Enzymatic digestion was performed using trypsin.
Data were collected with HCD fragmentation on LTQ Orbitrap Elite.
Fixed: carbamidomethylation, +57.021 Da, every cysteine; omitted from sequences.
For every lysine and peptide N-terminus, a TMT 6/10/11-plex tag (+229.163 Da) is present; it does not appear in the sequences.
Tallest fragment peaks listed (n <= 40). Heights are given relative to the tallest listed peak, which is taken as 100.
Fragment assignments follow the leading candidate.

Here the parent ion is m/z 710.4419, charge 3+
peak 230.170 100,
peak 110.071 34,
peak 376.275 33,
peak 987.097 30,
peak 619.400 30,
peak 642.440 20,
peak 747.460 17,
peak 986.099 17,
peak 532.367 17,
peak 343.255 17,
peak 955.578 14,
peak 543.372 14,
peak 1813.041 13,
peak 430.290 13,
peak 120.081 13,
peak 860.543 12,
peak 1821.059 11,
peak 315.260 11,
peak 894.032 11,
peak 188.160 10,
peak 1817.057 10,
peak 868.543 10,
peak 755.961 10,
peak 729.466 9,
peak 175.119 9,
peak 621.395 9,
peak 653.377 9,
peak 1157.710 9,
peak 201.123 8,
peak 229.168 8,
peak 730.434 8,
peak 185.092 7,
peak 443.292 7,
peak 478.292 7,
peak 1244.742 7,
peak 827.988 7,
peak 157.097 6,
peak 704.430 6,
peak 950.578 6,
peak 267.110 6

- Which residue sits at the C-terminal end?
  Lysine (K).

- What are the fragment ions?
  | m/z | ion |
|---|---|
| 157.097 | int(GV) |
| 185.092 | int(SP) |
| 201.123 | int(SL) |
| 230.170 | tag ion |
| 315.260 | a1 |
| 343.255 | b1 |
| 376.275 | y1 |
| 430.290 | b2 |
| 443.292 | b6^2 |
| 478.292 | b7-NH3^2 |
| 532.367 | y3 |
| 543.372 | b3 |
| 619.400 | y4 |
| 642.440 | b4 |
| 704.430 | precursor-H2O^3 |
| 729.466 | b5 |
| 730.434 | y5-NH3 |
| 747.460 | y5 |
| 755.961 | b12^2 |
| 827.988 | b14^2 |
| 860.543 | y6 |
| 868.543 | b6-NH3 |
| 894.032 | y15^2 |
| 955.578 | b7-NH3 |
| 1157.710 | y9 |
| 1244.742 | y10 |

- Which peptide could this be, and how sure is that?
  LSLVSRSPSLLQSGVK
Posterior probability: 99%